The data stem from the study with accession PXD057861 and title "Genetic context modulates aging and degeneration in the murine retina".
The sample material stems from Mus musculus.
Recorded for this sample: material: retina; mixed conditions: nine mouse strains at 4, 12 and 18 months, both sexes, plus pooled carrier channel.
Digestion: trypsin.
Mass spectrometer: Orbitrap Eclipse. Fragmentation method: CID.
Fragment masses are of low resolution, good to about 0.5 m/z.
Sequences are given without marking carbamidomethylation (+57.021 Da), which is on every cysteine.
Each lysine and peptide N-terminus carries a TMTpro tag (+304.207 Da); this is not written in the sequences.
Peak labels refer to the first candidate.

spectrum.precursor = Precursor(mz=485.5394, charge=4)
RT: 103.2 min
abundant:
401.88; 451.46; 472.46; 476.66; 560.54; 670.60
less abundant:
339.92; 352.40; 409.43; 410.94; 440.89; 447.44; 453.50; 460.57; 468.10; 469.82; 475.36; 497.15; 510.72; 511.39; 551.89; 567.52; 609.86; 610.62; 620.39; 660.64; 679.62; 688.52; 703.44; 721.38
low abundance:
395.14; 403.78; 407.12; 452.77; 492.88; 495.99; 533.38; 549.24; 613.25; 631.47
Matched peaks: 451.46 [y1], 460.57 [y5++], 495.99 [y6++], 560.54 [y7++], 609.86 [y8++], 533.38 [b2], 620.39 [b3], 721.38 [b4], 410.94 [b5++], 475.36 [b6++], 567.52 [b8++], 688.52 [b10++], 703.44 [b4-H2O], 679.62 [b10-H2O++]
Likeliest peptide: DLSTVEALQNLK [very high]
Calculated mass: 1938.1283 Da
Mass error: +0.1 ppm
Cleavages seen: 9 of 11
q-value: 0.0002
Taxon: Mus musculus
Precursor neutral mass: 1938.128 Da
Stretches of unproven order: D1-L2, Q9-N10